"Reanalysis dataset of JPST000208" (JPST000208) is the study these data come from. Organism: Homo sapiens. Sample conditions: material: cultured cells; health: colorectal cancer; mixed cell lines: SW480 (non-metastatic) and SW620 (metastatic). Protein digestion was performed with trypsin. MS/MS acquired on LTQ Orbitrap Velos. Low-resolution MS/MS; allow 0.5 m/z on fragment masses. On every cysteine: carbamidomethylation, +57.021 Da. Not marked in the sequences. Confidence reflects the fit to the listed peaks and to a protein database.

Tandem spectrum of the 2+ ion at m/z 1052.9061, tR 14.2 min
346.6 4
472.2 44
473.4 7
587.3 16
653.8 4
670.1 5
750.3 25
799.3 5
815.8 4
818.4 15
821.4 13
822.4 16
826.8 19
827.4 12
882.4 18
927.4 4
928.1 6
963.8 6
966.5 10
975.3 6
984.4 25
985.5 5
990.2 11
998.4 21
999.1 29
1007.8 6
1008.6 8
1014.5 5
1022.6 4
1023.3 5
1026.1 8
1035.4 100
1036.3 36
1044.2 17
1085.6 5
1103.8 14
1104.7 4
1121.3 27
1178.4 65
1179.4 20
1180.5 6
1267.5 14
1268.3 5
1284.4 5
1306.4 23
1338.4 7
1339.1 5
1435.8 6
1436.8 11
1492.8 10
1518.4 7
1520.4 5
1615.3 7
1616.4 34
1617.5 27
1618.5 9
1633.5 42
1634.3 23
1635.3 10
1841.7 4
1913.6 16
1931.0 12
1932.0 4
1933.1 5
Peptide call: CYECGEKGHYAYDCHR
Posterior probability: 0.99
Modified residues: only the fixed ones; Calculated monoisotopic mass: 2103.7986 Da; Precursor error: -0.4 ppm; Source protein: Serine/arginine-rich splicing factor 7 (SRSF7, Q16629); Observed mass: 2103.798 Da; Residues the ladder does not order: C1-E3, G8-Y10, C14-R16
Assignments: y(3) 472.2, y(3) iso1 473.4, y(4) 587.3, y(10)^2 653.8, b(5) 670.1, y(5) 750.3, b(6) 799.3, y(6) 821.4, y(13)^2 826.8, y(14)-H2O^2 882.4, b(7) 927.4, y(15)-H2O^2 963.8, y(7)-H2O or b(8)-H2O 966.5, y(7) or b(8) 984.4, b(9) or y(8) 1121.3, y(9) 1178.4, y(9) iso1 1179.4, b(10)-NH3 1267.5, b(10)-NH3 iso1 1268.3, b(10) 1284.4, y(10) 1306.4, b(11)-NH3 1338.4, y(11) 1435.8, y(12) 1492.8, b(12) 1518.4, b(13)-NH3 1616.4, b(13)-NH3 iso1 1617.5, b(13) 1633.5, b(13) iso1 1634.3, b(15)-NH3 1913.6